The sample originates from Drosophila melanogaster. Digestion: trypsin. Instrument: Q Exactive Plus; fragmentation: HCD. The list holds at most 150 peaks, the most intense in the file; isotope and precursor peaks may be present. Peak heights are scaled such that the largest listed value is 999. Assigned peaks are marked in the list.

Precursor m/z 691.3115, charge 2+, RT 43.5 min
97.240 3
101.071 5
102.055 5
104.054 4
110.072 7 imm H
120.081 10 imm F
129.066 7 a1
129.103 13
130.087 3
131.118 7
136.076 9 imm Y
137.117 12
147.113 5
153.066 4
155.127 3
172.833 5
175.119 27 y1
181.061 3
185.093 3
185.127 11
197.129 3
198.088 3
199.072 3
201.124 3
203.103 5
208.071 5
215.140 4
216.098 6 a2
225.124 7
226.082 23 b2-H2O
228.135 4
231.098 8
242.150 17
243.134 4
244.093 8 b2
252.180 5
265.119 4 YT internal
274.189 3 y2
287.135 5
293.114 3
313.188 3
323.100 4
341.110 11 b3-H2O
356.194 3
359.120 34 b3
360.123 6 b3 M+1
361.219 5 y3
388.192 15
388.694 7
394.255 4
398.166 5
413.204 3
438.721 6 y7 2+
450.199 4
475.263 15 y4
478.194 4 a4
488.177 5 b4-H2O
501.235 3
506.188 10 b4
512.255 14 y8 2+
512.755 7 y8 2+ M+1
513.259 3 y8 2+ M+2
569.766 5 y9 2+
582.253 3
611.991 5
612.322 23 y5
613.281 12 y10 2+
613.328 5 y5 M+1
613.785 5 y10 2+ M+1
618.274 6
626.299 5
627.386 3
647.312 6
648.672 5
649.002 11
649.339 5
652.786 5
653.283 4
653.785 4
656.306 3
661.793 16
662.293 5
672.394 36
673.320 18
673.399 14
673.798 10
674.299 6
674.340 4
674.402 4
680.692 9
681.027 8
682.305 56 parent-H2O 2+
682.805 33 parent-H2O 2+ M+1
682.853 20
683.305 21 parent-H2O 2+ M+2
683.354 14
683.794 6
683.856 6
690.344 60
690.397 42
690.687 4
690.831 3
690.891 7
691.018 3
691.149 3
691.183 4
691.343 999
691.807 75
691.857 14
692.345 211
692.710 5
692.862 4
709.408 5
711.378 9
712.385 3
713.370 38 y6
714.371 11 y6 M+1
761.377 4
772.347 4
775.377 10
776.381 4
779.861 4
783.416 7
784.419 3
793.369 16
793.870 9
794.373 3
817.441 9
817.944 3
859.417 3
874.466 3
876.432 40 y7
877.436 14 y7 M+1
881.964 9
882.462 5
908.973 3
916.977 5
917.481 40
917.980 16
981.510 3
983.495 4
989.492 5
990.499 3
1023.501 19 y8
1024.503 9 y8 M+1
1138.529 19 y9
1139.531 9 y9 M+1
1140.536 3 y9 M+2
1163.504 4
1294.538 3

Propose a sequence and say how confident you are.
{"(+42.01)-NSDFYTHNSVR": "85%"}

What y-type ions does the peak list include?
y1, y2, y3, y4, y5, y6, y7, y8, y9 and y10.

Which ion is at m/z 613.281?
Identity of m/z 613.281: y10 2+ - the last 10 residues (SDFYTHNSVR), charge 2+.

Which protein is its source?
Serine/threonine-protein phosphatase 2B catalytic subunit 2 (Pp2B-14D, Q27889), residues 310 to 320 (other genes whose proteins hold it: 1).